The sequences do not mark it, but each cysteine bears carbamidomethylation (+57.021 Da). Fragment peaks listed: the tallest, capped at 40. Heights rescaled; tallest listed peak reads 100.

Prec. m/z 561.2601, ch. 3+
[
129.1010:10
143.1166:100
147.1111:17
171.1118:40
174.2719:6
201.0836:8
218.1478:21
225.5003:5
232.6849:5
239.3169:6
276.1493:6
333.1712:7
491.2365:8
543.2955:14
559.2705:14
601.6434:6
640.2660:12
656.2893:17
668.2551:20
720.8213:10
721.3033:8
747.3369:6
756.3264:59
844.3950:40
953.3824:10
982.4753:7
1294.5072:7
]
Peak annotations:
147.11: y1 +K
218.15: y2 +A
333.17: y3 +D
559.27: y5 +PE
844.40: y8 +PST
491.24: y9 2+ +H
656.29: y12 2+ +DSQ
720.82: y13 2+ +E
756.33: y14 2+ +A
171.11: b2 +AV
129.10: y1-H2O
747.34: y14-H2O 2+
143.12: a2
201.08: AE internal
Possible identities:
1) AVAEDSQHPSTPEDAK (99%)
Mods: none
Calculated mass: 1680.7591 Da
Bond coverage: 9 of 15
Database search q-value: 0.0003
Neutral mass: 1680.758 Da

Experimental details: Digestion of the proteins employed trypsin. Spectra were acquired by HCD fragmentation; the instrument was Orbitrap Exploris 480.